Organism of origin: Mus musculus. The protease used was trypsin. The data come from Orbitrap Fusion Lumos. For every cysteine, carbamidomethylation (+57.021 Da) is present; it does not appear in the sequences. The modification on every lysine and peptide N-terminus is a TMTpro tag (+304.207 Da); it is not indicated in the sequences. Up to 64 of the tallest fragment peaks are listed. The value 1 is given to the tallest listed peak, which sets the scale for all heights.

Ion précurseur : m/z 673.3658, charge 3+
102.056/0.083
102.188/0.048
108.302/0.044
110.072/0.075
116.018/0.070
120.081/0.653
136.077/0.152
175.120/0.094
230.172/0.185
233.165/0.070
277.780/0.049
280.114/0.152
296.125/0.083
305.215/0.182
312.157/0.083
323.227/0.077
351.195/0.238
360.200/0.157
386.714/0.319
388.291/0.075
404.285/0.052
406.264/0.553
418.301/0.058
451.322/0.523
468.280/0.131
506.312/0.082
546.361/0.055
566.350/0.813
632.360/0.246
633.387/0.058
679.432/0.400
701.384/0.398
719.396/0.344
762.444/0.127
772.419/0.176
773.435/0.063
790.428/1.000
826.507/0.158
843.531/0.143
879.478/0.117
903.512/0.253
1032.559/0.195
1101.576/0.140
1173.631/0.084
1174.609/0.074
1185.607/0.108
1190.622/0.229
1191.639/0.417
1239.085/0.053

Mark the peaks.
102.056 [imm E]; 120.081 [imm F]; 305.215 [whole tag]; 406.264 [b(1)]; 451.322 [y(1)]; 566.350 [y(2)]; 632.360 [b(3)]; 679.432 [y(3)]; 701.384 [b(4)-H2O]; 719.396 [b(4)]; 772.419 [b(5)-H2O]; 790.428 [b(5)]; 826.507 [y(4)]; 903.512 [b(6)]; 1032.559 [b(7)]

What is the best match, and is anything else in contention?
1. TPESALECFLDK	very high, 99%

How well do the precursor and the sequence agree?
The mass error is +3.4 ppm, as the calculated m/z is 673.3635.

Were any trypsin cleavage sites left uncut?
The peptide contains none.

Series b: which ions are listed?
b1, b3, b4, b5, b6 and b7.